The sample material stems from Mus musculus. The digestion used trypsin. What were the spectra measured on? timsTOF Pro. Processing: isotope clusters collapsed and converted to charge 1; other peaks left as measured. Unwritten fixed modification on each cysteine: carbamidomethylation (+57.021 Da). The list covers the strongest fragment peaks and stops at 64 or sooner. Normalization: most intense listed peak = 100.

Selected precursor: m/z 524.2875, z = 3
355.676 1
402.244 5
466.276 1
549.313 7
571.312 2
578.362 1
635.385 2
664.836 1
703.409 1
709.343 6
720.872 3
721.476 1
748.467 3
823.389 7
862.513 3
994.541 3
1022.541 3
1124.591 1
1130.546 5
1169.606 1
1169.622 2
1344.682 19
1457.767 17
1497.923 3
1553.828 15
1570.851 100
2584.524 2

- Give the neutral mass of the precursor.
  The calculation (m/z − 1.00728) × 3 returns 1569.841 Da.

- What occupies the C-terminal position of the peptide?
  Arginine (R)

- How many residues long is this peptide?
  A total of 12 residues.

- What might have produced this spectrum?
  ILK(+86.04)HGINCFINR
Probability correct: 90%

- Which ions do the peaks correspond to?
  402.244: y3
549.313: y4
578.362: b4
635.385: b5
709.343: y5
720.872: y11-NH3^2
748.467: b6
823.389: y6
862.513: b7
994.541: a8
1022.541: b8
1130.546: y9
1169.606: b9
1344.682: y10
1457.767: y11
1570.851: precursor

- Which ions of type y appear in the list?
  y3, y4, y5, y6, y9, y10 and y11.

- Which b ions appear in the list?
  b4, b5, b6, b7, b8 and b9.